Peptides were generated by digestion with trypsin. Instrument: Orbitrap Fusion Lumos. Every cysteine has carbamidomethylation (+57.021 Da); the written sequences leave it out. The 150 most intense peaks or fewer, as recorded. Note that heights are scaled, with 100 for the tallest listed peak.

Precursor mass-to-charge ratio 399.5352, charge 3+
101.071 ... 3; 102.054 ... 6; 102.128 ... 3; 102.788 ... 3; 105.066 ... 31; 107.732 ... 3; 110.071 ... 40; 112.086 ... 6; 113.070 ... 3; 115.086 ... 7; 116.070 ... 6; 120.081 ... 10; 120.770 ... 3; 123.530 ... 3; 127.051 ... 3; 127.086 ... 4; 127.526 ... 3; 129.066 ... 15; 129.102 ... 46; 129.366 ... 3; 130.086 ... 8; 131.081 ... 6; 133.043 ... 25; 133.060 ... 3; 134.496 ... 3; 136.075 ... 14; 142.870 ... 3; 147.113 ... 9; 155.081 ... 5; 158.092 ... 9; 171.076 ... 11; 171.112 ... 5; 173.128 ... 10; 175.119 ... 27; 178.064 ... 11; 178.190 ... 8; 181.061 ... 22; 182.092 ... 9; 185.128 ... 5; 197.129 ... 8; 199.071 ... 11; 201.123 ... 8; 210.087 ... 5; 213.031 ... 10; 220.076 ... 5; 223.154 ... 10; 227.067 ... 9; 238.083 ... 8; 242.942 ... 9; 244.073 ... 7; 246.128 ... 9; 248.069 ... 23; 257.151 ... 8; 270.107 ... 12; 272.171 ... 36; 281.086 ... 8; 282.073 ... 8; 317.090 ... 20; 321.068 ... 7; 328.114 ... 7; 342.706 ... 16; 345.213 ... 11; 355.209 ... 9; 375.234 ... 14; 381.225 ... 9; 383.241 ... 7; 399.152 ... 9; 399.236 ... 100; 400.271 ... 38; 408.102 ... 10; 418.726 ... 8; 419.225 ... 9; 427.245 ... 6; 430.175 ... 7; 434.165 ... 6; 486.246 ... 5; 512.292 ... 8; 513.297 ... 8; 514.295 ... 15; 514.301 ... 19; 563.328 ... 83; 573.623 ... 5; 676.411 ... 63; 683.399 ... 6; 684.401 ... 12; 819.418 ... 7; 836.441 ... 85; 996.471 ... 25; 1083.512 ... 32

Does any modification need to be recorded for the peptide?
The answer is no.

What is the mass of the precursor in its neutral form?
1195.584 Da, i.e. (m/z − 1.00728) × 3.

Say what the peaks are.
112.09 imm. R-NH3
133.04 imm. C(cam)
136.08 imm. Y
158.09 y(1)-NH3
173.13 a(2)
175.12 y(1)
201.12 b(2)
272.17 y(2)
383.24 y(3)-NH3
408.10 internal-SCC
418.73 y(6)++
419.23 y(6)++ isotope
563.33 y(4)
676.41 y(5)
819.42 y(6)-NH3
836.44 y(6)
996.47 y(7)
1083.51 y(8)

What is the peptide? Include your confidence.
LSCCLYKPR
ID confidence: secure, 99%

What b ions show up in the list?
b2.

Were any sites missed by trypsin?
None present.